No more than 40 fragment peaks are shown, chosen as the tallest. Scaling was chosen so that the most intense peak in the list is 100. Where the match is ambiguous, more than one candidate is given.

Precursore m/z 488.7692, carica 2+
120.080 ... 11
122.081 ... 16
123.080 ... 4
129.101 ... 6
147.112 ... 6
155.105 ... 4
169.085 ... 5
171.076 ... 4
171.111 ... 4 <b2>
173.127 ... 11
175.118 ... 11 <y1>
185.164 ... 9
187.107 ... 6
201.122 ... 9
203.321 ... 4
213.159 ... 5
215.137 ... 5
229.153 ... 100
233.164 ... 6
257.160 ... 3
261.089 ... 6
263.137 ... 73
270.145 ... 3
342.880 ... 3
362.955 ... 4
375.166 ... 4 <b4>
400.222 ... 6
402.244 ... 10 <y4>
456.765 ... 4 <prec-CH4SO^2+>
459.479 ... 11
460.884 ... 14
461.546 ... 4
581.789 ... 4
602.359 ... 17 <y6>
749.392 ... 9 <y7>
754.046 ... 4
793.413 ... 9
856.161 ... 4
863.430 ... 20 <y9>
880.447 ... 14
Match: LGGM[Oxidation]LSGLGR
P(correct): 0.90
Theoretical neutral mass: 975.5172 Da
Mass error: +6.9 ppm
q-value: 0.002

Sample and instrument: The sample was taken from Arabidopsis thaliana. The sample: strain: Col-0; extract: anti-YFP co-immunoprecipitate. Digested with trypsin. The data come from Q Exactive. The software merged each recognised isotope cluster into one peak at charge 1.